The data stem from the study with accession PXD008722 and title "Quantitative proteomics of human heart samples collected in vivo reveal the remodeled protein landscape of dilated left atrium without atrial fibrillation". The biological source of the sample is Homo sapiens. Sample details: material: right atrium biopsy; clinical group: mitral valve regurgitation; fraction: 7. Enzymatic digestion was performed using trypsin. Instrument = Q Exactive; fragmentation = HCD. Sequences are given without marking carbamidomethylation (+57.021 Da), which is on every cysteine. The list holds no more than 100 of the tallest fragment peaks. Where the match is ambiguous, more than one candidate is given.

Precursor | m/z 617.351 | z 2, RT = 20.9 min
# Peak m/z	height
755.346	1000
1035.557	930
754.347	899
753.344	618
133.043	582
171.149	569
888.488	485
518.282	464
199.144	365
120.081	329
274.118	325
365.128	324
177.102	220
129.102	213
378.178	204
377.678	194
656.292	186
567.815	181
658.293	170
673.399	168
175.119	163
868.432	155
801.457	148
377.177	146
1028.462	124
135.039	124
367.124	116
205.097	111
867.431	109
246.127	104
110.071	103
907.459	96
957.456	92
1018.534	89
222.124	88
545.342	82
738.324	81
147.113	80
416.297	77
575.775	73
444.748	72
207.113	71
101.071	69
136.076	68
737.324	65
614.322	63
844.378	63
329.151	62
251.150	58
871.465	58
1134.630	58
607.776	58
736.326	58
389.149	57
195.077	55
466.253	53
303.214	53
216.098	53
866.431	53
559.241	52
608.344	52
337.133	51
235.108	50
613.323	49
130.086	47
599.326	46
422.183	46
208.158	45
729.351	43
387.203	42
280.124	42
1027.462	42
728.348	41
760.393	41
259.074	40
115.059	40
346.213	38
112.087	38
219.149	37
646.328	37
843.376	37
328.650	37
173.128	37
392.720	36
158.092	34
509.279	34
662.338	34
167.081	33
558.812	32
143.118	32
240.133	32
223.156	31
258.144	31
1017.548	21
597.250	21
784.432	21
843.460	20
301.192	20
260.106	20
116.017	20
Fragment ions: {"y8": 1035.557, "a2": 171.149, "y7": 888.488, "y8^2+": 518.282, "b2": 199.144, "imm. F": 120.081, "y1-H2O": 129.102, "y9^2+": 567.815, "y5": 673.399, "y6": 801.457, "y8-NH3": 1018.534, "y4": 545.342, "y1": 147.113, "y3": 416.297, "y7^2+": 444.748, "imm. Q": 101.071, "y7-NH3": 871.465, "y9": 1134.630, "y2": 303.214, "precursor-H2O^2+": 608.344, "y1-NH3": 130.086, "b3": 346.213, "imm. R-NH3": 112.087, "y6-NH3^2+": 392.720, "y8-H2O^2+": 509.279, "y9-H2O^2+": 558.812, "y8-H2O": 1017.548, "y6-NH3": 784.432}
Peptide matches: {"VVFSQQELRK": 0.99}
Modifications: none
Monoisotopic mass: 1232.6877 Da
Share of listed intensity explained: 36%
Bonds covered: 9 of 9
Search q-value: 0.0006
Protein match: Methionine-R-sulfoxide reductase B3 (MSRB3, Q8IXL7)
Taxon: Homo sapiens
Probably mixed in: GFCLPPHCSR, charge 2, m/z 615.78; its peaks: y1 175.119, b2 205.097, b3 365.128, y3 422.183, y4 559.241, y5 656.292, y6 753.344, y7 866.431